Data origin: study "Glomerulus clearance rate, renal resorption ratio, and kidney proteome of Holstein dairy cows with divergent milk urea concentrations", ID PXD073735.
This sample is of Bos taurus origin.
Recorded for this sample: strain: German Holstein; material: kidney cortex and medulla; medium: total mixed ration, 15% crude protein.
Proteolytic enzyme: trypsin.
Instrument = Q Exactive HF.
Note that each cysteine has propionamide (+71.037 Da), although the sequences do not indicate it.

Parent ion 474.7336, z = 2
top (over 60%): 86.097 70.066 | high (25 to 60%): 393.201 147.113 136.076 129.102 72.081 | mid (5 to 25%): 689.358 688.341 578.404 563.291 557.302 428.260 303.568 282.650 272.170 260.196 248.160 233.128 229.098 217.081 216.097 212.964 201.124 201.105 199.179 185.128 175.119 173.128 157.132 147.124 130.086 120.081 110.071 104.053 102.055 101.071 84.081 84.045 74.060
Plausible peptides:
- YPMEGVPR [near certain, 99%]
Mods: none
Explained intensity: 41%
Bond coverage: 6 of 7
Organism: Bos taurus
Residues the ladder does not order: G5-V6
Peak labels:
ion	m/z
P immonium	70.066
Y immonium	136.076
y(7)^2	393.201
V immonium	72.081
y(1)	175.119
y(6)	688.341
y(5)	557.302
y(4)	428.260
E-H2O immonium	84.045
a(2)	233.128
E immonium	102.055
y(2)	272.170
M immonium	104.053